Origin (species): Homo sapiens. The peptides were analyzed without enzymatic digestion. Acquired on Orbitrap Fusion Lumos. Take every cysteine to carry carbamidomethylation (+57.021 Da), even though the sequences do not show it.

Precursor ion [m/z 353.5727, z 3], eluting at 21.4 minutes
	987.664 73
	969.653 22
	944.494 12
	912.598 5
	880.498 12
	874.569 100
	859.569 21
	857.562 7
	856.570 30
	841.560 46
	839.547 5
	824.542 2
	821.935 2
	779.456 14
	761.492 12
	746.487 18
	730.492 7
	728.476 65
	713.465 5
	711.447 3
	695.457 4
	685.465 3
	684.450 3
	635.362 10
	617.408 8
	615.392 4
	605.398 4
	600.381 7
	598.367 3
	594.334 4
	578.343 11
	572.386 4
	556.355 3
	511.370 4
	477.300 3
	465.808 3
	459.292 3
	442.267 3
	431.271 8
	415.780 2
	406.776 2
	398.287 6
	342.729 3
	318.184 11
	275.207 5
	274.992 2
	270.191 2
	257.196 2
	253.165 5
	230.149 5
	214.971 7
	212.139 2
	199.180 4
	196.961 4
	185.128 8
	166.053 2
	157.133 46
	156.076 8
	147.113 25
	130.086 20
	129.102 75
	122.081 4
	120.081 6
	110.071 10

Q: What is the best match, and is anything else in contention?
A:
- ALIRKTTKK, 0.99

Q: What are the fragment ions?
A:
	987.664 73 [y8]
	969.653 22 [y8-H2O]
	944.494 12 [none]
	912.598 5 [b8]
	880.498 12 [none]
	874.569 100 [y7]
	859.569 21 [none]
	857.562 7 [y7-NH3]
	856.570 30 [y7-H2O]
	841.560 46 [none]
	839.547 5 [none]
	824.542 2 [none]
	821.935 2 [none]
	779.456 14 [none]
	761.492 12 [y6]
	746.487 18 [none]
	730.492 7 [none]
	728.476 65 [none]
	713.465 5 [none]
	711.447 3 [none]
	695.457 4 [none]
	685.465 3 [none]
	684.450 3 [none]
	635.362 10 [none]
	617.408 8 [none]
	615.392 4 [none]
	605.398 4 [y5]
	600.381 7 [none]
	598.367 3 [none]
	594.334 4 [none]
	578.343 11 [none]
	572.386 4 [none]
	556.355 3 [none]
	511.370 4 [int(LIRK)]
	477.300 3 [y4]
	465.808 3 [none]
	459.292 3 [y4-H2O]
	442.267 3 [none]
	431.271 8 [none]
	415.780 2 [none]
	406.776 2 [none]
	398.287 6 [int(IRK)]
	342.729 3 [none]
	318.184 11 [none]
	275.207 5 [y2]
	274.992 2 [none]
	270.191 2 [int(IR)]
	257.196 2 [y2-H2O]
	253.165 5 [none]
	230.149 5 [y4-H2O 2+]
	214.971 7 [none]
	212.139 2 [none]
	199.180 4 [none]
	196.961 4 [none]
	185.128 8 [b2]
	166.053 2 [none]
	157.133 46 [a2]
	156.076 8 [none]
	147.113 25 [y1]
	130.086 20 [y1-NH3]
	129.102 75 [y1-H2O]
	122.081 4 [none]
	120.081 6 [none]
	110.071 10 [none]

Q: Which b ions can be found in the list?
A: b2 and b8.

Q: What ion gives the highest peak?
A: Identity of m/z 874.569: y7 - the last 7 residues (IRKTTKK), charge 1+.